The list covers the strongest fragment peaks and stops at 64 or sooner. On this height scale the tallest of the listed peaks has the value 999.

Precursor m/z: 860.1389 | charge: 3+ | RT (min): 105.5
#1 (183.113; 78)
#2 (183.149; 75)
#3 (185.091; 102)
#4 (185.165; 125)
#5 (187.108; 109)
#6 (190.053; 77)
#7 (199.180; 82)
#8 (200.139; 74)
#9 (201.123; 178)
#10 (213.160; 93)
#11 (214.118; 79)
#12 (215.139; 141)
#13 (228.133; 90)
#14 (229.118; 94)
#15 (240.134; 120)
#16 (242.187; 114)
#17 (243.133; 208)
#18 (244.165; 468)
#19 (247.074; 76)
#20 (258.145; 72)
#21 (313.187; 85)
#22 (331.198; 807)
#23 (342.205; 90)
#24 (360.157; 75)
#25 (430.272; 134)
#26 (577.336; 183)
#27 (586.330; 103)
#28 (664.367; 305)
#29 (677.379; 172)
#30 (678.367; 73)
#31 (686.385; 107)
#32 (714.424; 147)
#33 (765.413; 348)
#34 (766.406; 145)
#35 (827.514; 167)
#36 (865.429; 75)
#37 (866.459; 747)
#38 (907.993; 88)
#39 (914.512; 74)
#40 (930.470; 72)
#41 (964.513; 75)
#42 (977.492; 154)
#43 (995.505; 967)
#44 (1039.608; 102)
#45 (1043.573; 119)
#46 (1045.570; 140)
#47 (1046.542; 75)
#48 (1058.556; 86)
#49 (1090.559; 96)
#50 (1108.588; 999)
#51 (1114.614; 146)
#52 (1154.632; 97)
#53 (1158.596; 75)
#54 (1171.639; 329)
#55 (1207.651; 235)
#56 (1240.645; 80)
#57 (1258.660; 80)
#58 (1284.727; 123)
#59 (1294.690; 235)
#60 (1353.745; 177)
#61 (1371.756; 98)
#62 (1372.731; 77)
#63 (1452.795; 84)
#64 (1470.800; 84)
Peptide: IKLIDMLSEAGLSVIETTSFVSPK, very high
Modified residues: none; Molecular formula: C116H196N26O37S; Calculated monoisotopic mass: 2577.3975 Da; Bond coverage: 17 of 23; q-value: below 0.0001; Protein's organism: Homo sapiens
Labelled peaks: 183.113 [int(LS-18)]; 185.091 [int(SP)]; 185.165 [int(VI-28)]; 187.108 [int(SV)]; 201.123 [int(LS)]; 213.160 [int(VI)]; 215.139 [int(IE-28)]; 229.118 [int(ID)]; 240.134 [int(GLS-18)]; 242.187 [b2]; 243.133 [int(IE)]; 244.165 [y2]; 247.074 [int(DM)]; 258.145 [int(GLS)]; 313.187 [y3-18]; 331.198 [y3]; 342.205 [int(LID)]; 360.157 [int(IDM)]; 430.272 [y4]; 577.336 [y5]; 586.330 [b11(2+)]; 664.367 [y6]; 677.379 [b13-18(2+)]; 686.385 [b13(2+)]; 714.424 [b6]; 765.413 [y7]; 827.514 [b7]; 866.459 [y8]; 977.492 [y9-18]; 995.505 [y9]; 1043.573 [b9]; 1108.588 [y10]; 1114.614 [b10]; 1154.632 [b11-17]; 1171.639 [b11]; 1207.651 [y11]; 1284.727 [b12]; 1294.690 [y12]; 1353.745 [b13-18]; 1371.756 [b13]; 1452.795 [b14-18]; 1470.800 [b14]

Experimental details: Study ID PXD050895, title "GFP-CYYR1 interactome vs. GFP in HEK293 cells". Species sampled: Homo sapiens. Sample details: strain: HEK293; material: cell lysate; extract: GFP-Trap affinity pull-down. Enzyme: trypsin. Precursors were fragmented using HCD; instrument: Q Exactive HF-X.